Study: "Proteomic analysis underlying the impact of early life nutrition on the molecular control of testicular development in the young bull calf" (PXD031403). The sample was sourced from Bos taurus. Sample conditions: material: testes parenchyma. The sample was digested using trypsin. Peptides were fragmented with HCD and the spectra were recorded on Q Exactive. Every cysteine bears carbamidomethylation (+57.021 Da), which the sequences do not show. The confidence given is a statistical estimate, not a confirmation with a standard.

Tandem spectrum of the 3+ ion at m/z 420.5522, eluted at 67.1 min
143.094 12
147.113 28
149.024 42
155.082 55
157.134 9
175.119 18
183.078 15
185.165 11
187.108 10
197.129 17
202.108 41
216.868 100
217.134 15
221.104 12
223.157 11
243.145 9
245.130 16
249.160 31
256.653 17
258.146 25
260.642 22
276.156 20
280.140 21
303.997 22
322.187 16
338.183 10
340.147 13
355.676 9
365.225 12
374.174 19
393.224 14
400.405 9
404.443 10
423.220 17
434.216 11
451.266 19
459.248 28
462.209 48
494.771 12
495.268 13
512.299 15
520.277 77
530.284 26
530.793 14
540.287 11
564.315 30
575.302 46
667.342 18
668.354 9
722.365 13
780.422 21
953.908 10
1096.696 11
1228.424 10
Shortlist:
1. EAAAHLFPFEK - 99%
Modified residues: none
Elemental formula: C60H86N14O16
Calculated monoisotopic mass: 1258.6346 Da
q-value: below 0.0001
Organism: Bos taurus
Neutral mass: 1258.635 Da
Stretches of unproven order: E1-A2
Assigned peaks:
147.113 y1
183.078 b2-H2O
258.146 y2-H2O
260.642 y4²⁺
276.156 y2
280.140 int AAH
322.187 int AHL
374.174 int PFE
393.224 int AAHL
423.220 y3
459.248 y7²⁺
462.209 b5-H2O
494.771 y8²⁺
520.277 y4
530.284 y9²⁺
575.302 b6-H2O
667.342 y5
722.365 b7-H2O
780.422 y6